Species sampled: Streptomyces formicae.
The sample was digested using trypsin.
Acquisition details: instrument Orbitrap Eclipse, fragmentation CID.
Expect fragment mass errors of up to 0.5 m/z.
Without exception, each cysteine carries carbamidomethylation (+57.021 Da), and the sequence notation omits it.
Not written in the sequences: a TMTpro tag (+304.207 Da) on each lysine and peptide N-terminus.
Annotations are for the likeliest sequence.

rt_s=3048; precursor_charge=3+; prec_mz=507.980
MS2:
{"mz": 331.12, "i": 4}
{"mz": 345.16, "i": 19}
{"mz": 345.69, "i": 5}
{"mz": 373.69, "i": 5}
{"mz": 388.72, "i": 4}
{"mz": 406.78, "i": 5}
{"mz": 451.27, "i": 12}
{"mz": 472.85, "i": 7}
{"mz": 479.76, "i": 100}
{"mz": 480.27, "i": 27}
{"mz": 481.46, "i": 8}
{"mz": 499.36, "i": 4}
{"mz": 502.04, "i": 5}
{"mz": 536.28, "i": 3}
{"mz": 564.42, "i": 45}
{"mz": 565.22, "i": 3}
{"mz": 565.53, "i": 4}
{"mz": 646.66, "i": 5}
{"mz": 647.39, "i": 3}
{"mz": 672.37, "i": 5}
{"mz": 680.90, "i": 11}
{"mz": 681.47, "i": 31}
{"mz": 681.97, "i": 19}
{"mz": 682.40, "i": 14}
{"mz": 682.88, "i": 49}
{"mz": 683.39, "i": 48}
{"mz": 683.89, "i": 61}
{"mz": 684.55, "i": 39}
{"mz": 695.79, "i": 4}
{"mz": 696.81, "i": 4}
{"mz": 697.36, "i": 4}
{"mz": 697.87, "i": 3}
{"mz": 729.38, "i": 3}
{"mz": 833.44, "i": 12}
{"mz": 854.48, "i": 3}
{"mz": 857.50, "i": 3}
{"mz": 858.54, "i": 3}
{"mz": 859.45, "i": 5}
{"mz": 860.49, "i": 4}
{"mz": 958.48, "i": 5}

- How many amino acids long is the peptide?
  Number of residues: 8.

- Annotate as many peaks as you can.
  479.76 is b6++ | 564.42 is y2 | 345.16 is b3++ | 833.44 is y5 | 451.27 is y1 | 958.48 is b6 | 373.69 is b4++ | 672.37 is b3-NH3 | 388.72 is y4++ | 565.22 is y2 isotope | 536.28 is b7++

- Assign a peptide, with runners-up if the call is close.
  RVEGPDIK
Reliability: confident
Runners-up: -